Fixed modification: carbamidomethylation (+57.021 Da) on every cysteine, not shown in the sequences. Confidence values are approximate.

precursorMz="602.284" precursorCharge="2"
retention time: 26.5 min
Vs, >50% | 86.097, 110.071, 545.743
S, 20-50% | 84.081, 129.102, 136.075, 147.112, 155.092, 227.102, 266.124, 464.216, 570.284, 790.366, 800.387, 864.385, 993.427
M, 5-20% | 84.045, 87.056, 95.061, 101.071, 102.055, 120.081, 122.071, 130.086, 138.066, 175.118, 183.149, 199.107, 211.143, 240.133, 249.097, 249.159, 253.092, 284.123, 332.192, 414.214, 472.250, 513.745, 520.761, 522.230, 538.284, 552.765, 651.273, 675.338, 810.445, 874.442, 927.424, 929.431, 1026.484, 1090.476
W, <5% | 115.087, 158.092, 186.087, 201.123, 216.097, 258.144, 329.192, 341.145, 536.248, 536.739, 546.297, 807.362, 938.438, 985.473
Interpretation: IPEGGVEEM[Oxidation]AR
Estimated probability: 0.90
Could also be: none found
Elemental formula: C49H82N14O19S | Calculated monoisotopic mass: 1202.5601 Da | Explained intensity: 37% | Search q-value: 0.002 | Source protein: Enoyl-CoA delta isomerase 2 (ECI2, A0A671YF58) | Position in protein: 212-222 | Observed mass: 1202.553 Da
Annotated peaks: 84.045 (imm. E-H2O), 86.097 (imm. L/I), 102.055 (imm. E), 158.092 (y1-NH3), 175.118 (y1), 183.149 (a2), 211.143 (b2), 284.123 (PEG internal), 329.192 (y3-CH4SO), 341.145 (PEGG internal), 513.745 (y10-CH4SO^2), 522.230 (y4), 536.739 (y10-H2O^2), 545.743 (y10^2), 570.284 (precursor-CH4SO^2), 651.273 (y5), 800.387 (y8-CH4SO), 807.362 (y7), 864.385 (y8), 929.431 (y9-CH4SO), 993.427 (y9), 1026.484 (y10-CH4SO), 1090.476 (y10)

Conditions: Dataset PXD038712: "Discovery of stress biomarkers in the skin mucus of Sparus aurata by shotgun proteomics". The sample was prepared from Sparus aurata. Experimental condition: material: skin mucus; treatment: hypoxia. Digestion protease: trypsin. Spectra from Q Exactive.